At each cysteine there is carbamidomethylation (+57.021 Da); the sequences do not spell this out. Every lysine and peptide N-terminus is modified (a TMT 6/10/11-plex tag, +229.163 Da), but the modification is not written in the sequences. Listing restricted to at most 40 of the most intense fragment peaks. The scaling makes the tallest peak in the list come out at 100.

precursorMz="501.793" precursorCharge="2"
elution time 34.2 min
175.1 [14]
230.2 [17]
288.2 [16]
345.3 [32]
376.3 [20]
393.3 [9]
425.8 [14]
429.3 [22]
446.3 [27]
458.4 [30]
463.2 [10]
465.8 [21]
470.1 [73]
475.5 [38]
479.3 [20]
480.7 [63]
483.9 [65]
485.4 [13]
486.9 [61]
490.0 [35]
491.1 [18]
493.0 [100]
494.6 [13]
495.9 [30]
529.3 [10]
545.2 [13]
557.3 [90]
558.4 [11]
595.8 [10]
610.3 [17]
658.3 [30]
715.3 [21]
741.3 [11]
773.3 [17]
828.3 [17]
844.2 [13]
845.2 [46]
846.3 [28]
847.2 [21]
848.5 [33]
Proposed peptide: DLVPSSR (prob. 0.75); or DIVPSSR (prob. 0.20)
I/L variants: identical fragment masses.
Precursor neutral mass: 1001.571 Da
Annotation, assuming the first: y1 at 175.1; b1 at 345.3; y4 at 446.3; b2 at 458.4; p-18^2 at 493.0; a3 at 529.3; y5 at 545.2; b3 at 557.3; b3 iso1 at 558.4; y6 at 658.3; b5 at 741.3

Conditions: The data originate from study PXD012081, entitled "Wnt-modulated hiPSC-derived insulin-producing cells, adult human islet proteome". The sample was sourced from Homo sapiens. Protease used: trypsin. Acquisition details: instrument Orbitrap Fusion, fragmentation CID. MS2 resolution: low (0.5 m/z tolerance).